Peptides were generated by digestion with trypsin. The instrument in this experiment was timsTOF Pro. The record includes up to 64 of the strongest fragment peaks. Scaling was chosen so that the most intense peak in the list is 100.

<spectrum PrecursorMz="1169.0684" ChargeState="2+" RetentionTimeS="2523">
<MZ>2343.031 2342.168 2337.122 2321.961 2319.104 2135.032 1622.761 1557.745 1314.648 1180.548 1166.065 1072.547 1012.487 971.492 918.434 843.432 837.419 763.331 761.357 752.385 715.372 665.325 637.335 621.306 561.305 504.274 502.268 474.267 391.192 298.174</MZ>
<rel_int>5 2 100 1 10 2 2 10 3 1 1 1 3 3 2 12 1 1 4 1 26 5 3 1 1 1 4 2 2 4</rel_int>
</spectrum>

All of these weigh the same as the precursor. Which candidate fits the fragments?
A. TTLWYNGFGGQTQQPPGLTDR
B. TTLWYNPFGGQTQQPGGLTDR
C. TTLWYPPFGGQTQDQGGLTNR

Answer: B (TTLWYNPFGGQTQQPGGLTDR).

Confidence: almost certain, 99%
Peak annotations: y3 391.192, y4 504.274, y5 561.305, y7 715.372, y8 843.432, y9 971.492, y10 1072.547, y13 1314.648, y17^2 918.434, y19 2135.032, b4 502.268, b5 665.325, b14 1622.761, b3-18 298.174, b6-18 761.357, a5 637.335, precursor 2337.122